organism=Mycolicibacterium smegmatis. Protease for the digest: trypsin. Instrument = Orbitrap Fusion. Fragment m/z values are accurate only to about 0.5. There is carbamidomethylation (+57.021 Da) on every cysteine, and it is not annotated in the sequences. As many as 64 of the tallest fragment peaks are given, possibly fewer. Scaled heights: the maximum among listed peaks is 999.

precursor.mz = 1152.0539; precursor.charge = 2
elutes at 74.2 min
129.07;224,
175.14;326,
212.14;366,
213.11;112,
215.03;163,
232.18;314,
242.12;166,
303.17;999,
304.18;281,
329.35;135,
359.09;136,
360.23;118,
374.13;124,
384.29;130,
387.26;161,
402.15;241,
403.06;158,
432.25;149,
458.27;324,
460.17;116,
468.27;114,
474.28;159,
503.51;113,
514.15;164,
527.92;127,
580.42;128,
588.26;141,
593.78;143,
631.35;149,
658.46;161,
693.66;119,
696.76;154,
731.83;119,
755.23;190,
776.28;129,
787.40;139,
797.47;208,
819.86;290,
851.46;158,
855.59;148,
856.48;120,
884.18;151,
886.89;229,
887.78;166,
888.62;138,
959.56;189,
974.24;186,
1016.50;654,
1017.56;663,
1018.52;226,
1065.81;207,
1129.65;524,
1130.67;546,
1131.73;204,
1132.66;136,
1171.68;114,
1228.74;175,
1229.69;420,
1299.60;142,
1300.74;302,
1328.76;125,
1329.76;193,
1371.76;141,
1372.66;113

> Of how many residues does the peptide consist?
23 residues.

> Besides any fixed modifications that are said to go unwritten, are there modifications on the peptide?
Yes, it carries oxidation on M9.

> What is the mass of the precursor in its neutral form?
2302.093 Da. Working: subtract the proton mass 1.00728 from the m/z, then multiply by 2.

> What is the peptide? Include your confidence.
{"ACAVEPTGM(ox)AAVLGGDEAEVLAR": "near certain, 99%"}

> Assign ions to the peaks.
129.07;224 [unassigned],
175.14;326 [y1],
212.14;366 [unassigned],
213.11;112 [unassigned],
215.03;163 [unassigned],
232.18;314 [b2],
242.12;166 [unassigned],
303.17;999 [b3],
304.18;281 [unassigned],
329.35;135 [unassigned],
359.09;136 [unassigned],
360.23;118 [unassigned],
374.13;124 [unassigned],
384.29;130 [b4-18],
387.26;161 [unassigned],
402.15;241 [b4],
403.06;158 [unassigned],
432.25;149 [unassigned],
458.27;324 [y4],
460.17;116 [unassigned],
468.27;114 [unassigned],
474.28;159 [unassigned],
503.51;113 [unassigned],
514.15;164 [unassigned],
527.92;127 [unassigned],
580.42;128 [unassigned],
588.26;141 [unassigned],
593.78;143 [unassigned],
631.35;149 [unassigned],
658.46;161 [y6],
693.66;119 [unassigned],
696.76;154 [unassigned],
731.83;119 [unassigned],
755.23;190 [unassigned],
776.28;129 [unassigned],
787.40;139 [y7],
797.47;208 [unassigned],
819.86;290 [unassigned],
851.46;158 [unassigned],
855.59;148 [unassigned],
856.48;120 [unassigned],
884.18;151 [unassigned],
886.89;229 [unassigned],
887.78;166 [unassigned],
888.62;138 [unassigned],
959.56;189 [y9],
974.24;186 [unassigned],
1016.50;654 [y10],
1017.56;663 [unassigned],
1018.52;226 [unassigned],
1065.81;207 [unassigned],
1129.65;524 [y11],
1130.67;546 [unassigned],
1131.73;204 [unassigned],
1132.66;136 [unassigned],
1171.68;114 [unassigned],
1228.74;175 [y12],
1229.69;420 [unassigned],
1299.60;142 [y13],
1300.74;302 [unassigned],
1328.76;125 [unassigned],
1329.76;193 [unassigned],
1371.76;141 [unassigned],
1372.66;113 [unassigned]

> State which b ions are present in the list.
b2, b3 and b4.

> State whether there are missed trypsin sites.
Zero.

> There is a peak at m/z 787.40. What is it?
The ion y7 accounts for m/z 787.40: the last 7 residues (EAEVLAR), charge 1+.

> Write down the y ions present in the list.
y1, y4, y6, y7, y9, y10, y11, y12 and y13.